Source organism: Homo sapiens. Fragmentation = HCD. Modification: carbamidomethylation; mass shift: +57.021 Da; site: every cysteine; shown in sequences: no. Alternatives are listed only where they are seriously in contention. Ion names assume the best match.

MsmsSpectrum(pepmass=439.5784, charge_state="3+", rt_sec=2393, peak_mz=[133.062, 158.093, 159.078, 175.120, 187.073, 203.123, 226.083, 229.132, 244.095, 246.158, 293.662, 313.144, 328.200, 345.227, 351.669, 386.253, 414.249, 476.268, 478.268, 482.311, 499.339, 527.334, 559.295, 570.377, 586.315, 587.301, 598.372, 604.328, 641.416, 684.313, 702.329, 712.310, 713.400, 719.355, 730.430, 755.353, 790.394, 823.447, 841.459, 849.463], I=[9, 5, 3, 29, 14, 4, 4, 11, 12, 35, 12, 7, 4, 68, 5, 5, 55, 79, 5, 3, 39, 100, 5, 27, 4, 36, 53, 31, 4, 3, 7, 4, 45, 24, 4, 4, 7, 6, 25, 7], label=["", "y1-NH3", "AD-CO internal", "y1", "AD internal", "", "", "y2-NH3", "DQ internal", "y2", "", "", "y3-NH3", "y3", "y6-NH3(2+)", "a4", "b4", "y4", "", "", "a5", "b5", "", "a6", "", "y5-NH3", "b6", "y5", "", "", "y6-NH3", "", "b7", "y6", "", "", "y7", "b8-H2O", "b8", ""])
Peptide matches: {"RLSGLADQMVAR": "near certain, 99%"}
Chemical formula: C54H97N19O17S
Error: +7.8 ppm
Matched intensity: 90%
Source protein: CD2 antigen cytoplasmic tail-binding protein 2 (CD2BP2, O95400)
Protein positions: 201-212
Precursor neutral mass: 1315.713 Da